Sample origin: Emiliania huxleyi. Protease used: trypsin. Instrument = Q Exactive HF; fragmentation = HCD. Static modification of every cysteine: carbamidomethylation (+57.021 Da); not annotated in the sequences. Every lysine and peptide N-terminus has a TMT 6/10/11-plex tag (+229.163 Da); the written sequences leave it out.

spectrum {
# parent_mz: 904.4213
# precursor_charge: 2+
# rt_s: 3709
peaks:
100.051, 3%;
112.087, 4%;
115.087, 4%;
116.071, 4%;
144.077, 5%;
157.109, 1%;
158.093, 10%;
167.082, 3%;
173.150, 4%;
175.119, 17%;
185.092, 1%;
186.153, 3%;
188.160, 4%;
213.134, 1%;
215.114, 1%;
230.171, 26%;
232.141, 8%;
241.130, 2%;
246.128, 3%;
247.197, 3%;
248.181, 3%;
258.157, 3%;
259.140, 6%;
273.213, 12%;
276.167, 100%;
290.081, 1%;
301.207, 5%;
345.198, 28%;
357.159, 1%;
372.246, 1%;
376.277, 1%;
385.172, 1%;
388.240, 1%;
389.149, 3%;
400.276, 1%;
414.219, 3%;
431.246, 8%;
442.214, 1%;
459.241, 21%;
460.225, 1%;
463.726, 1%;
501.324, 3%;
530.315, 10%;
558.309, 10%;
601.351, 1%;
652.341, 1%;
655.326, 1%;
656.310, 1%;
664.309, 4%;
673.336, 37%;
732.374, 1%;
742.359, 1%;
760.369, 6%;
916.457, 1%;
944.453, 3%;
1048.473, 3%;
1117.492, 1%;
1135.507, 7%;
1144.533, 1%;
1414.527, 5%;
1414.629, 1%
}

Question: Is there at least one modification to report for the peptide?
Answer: No, nothing to report.

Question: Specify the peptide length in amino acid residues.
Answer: The peptide is 14 residues long.

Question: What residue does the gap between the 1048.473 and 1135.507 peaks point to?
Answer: With a residue mass of 87.032, serine (S) matches the gap of 87.034.

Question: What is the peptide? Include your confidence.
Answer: DNVDSPSAECLDTR (very strong, 99%)

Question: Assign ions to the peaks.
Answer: R-NH3 immonium = 112.087 | y1-H2O = 157.109 | y1-NH3 = 158.093 | internal-SP-H2O = 167.082 | y1 = 175.119 | internal-SP = 185.092 | intact tag = 230.171 | y2-H2O = 258.157 | y2-NH3 = 259.140 | y2 = 276.167 | internal-EC = 290.081 | b1 = 345.198 | internal-PSAE = 385.172 | internal-CLD = 389.149 | a2 = 431.246 | b2-NH3 = 442.214 | b2 = 459.241 | a3 = 530.315 | b3 = 558.309 | b4-H2O = 655.326 | b4-NH3 = 656.310 | y5 = 664.309 | b4 = 673.336 | a5 = 732.374 | b5-H2O = 742.359 | b5 = 760.369 | a7 = 916.457 | b7 = 944.453 | y9 = 1048.473 | y10-H2O = 1117.492 | y10 = 1135.507 | b9 = 1144.533

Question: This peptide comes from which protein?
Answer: Uncharacterized protein (EMIHUDRAFT_99428, R1F9Q5), residues 150 to 163 (shared; other genes: 2).

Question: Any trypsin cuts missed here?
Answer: Zero missed sites.

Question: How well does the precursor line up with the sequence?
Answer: Theory gives m/z 904.4201; the error is then +1.3 ppm.